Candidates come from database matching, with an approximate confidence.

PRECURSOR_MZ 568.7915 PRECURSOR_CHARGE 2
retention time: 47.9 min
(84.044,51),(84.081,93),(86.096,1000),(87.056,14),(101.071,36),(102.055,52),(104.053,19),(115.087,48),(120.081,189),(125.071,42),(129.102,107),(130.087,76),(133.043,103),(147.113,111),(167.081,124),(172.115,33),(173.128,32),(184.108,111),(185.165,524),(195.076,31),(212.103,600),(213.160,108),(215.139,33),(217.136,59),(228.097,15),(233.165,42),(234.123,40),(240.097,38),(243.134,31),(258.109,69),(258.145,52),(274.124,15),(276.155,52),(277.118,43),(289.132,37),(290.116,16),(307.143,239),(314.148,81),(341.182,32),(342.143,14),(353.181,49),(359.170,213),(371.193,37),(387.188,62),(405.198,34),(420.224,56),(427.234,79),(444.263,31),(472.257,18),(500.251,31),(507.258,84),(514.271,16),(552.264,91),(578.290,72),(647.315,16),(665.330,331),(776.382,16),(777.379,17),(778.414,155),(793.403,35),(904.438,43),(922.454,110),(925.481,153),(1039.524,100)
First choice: PNFLSASLC[Carbamidomethyl]K
Confidence: 99%
PTMs: carbamidomethylation on C9 | Calculated monoisotopic mass: 1135.5696 Da | Backbone bonds with an ion: 9 of 9 | Measured neutral mass: 1135.568 Da | Order taken from the database: none
Labelled peaks: immonium K-NH3 at 84.081; immonium L/I at 86.096; immonium N at 87.056; immonium F at 120.081; y1-H2O at 129.102; y1-NH3 at 130.087; immonium C(cam) at 133.043; y1 at 147.113; a2 at 184.108; b2-NH3 at 195.076; b2 at 212.103; int(LC[Carbamidomethyl]) at 274.124; y2-H2O at 289.132; y2-NH3 at 290.116; y2 at 307.143; b3-NH3 at 342.143; b3 at 359.170; y3 at 420.224; a4 at 444.263; b4 at 472.257; y4 at 507.258; y5 at 578.290; y6-H2O at 647.315; y6 at 665.330; y7 at 778.414; y8 at 925.481; y9 at 1039.524

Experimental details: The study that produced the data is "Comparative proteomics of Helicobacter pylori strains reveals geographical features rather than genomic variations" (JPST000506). Conditions of this sample: organism: Helicobacter pylori. The digest was prepared with trypsin.